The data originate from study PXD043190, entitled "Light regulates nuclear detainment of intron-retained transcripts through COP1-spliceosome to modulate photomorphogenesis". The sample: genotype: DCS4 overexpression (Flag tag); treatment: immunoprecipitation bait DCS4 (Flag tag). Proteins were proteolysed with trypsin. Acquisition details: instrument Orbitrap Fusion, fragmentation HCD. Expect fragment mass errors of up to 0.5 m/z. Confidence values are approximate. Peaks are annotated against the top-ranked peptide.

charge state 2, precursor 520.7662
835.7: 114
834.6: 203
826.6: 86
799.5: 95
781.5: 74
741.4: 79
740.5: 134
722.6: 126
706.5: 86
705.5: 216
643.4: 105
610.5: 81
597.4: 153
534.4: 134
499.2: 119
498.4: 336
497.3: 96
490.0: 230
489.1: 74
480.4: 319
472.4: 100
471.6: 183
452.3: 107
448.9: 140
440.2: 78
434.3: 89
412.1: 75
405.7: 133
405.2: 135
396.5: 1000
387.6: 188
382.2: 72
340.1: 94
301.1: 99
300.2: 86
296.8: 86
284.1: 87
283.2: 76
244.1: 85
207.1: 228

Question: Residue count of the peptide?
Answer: Residue count: 10.

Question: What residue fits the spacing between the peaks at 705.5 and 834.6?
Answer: That is a gap of 129.1, so it matches glutamate (E) (residue mass 129.0).

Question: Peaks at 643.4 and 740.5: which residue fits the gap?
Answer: The gap amounts to 97.1; the matching residue is proline (P) at residue mass 97.1.

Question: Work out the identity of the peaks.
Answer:
ion	m/z
y2	207.1
y6	643.4
y7	740.5
b3	301.1
b7	705.5
b8	834.6
b3-H2O	283.2
b3-NH3	284.1
b7+i	706.5
y7+i	741.4
b8+i	835.7

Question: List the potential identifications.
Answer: GDKPPPLETS (0.99)

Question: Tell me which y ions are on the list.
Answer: y2, y6 and y7.

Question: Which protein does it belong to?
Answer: Protein PLASTID TRANSCRIPTIONALLY ACTIVE 10 (PTAC10, F4JF21), residues 144 to 153; the same sequence is also encoded elsewhere (other genes: 1).

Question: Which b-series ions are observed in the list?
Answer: b3, b7 and b8.

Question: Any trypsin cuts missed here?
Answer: No missed sites.